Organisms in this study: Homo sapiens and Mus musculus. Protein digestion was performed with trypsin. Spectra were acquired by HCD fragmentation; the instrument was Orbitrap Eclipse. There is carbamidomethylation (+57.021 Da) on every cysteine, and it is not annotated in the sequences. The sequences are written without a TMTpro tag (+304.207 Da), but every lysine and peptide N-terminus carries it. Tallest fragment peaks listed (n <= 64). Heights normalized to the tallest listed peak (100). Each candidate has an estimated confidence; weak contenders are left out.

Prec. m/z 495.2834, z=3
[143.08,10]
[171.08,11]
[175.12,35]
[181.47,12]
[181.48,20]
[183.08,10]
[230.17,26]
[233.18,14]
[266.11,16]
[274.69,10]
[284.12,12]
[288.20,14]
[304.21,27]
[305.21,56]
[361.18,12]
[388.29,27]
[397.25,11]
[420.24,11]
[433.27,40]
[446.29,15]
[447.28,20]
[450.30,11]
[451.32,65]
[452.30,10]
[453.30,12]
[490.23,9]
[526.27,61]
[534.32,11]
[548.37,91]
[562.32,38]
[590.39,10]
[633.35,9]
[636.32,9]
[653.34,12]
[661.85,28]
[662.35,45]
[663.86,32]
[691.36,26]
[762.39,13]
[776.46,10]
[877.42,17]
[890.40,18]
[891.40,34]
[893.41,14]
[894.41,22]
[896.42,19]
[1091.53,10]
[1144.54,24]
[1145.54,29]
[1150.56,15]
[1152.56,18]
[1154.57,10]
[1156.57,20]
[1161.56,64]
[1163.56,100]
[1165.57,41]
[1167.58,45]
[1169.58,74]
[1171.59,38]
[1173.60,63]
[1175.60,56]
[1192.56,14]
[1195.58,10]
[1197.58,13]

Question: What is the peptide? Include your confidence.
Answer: QEEADRK
Confidence: 99%
Could also be: none

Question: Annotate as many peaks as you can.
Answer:
- 451.32: y1
- 305.21: intact tag
- 433.27: b1
- 562.32: b2
- 304.21: y2 2+
- 691.36: b3
- 877.42: b5
- 762.39: b4
- 534.32: a2
- 397.25: y4 2+
- 776.46: y4-NH3
- 590.39: y2-NH3